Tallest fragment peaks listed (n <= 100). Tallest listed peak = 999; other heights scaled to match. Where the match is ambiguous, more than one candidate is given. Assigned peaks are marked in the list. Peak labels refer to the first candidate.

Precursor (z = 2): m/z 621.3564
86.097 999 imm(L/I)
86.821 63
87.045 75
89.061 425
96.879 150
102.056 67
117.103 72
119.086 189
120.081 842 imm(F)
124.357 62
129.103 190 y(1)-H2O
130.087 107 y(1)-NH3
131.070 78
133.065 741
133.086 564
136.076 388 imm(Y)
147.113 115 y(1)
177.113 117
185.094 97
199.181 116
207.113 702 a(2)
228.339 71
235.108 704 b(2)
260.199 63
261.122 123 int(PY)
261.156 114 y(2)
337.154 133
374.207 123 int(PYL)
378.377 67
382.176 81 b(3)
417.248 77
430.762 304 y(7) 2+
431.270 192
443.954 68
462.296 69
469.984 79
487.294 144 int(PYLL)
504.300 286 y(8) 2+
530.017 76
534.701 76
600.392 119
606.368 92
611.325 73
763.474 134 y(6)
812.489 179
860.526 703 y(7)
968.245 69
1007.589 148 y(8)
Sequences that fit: {"AYFPYLLINK": "90%"}
PTMs: none
Error: +10.2 ppm
Matched intensity: 59%
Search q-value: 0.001
Protein match: DNA polymerase delta catalytic subunit (POL3, P15436)
Neutral mass: 1240.698 Da
Order not fixed by the main ion series: A1-Y2, Y5-I8

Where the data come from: The specimen is from Saccharomyces cerevisiae. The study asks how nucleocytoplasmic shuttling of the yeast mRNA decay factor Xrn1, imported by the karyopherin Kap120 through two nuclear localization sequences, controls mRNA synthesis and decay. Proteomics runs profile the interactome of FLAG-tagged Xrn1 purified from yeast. Protein cleavage by trypsin. For these measurements the instrument was Q Exactive and fragmentation was done by HCD.